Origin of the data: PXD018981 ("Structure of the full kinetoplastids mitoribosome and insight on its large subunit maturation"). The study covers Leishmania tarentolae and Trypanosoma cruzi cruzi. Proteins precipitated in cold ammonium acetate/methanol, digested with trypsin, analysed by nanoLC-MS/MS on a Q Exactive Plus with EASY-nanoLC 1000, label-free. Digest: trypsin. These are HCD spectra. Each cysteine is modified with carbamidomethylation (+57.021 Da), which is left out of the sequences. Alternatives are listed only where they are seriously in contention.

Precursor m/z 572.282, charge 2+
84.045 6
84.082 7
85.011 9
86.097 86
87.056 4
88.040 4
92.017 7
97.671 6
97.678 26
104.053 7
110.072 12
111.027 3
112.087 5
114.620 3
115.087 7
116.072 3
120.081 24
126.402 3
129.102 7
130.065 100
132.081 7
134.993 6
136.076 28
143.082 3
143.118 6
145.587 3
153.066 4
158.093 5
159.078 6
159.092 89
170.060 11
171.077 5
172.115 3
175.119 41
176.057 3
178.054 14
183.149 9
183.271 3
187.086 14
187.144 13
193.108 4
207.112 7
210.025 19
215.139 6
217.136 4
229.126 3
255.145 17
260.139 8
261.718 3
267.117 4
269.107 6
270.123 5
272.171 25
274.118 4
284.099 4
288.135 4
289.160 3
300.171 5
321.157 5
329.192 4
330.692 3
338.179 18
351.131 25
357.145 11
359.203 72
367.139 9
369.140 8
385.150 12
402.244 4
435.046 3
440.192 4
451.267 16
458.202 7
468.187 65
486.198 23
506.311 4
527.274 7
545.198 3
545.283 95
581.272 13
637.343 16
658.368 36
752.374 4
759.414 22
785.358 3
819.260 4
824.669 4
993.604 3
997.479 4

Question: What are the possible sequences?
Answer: (pyro)-QSWTLWSPR - 0.99

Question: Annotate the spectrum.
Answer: 84.045 a1, 86.097 Imm-L/I, 112.087 Imm-R-NH3, 158.093 y1-NH3, 159.092 Imm-W, 171.077 a2, 175.119 y1, 187.144 internal TL-CO, 215.139 internal TL, 255.145 y2-NH3, 260.139 internal WT-CO, 270.123 internal WT-H2O, 272.171 y2, 274.118 internal SW, 288.135 internal WT, 300.171 internal LW, 359.203 y3, 367.139 b3-H2O, 385.150 b3, 458.202 a4, 468.187 b4-H2O, 486.198 b4, 527.274 y4-H2O, 545.283 y4, 581.272 b5-H2O, 658.368 y5, 759.414 y6, 785.358 b6

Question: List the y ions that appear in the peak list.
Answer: y1, y2, y3, y4, y5 and y6.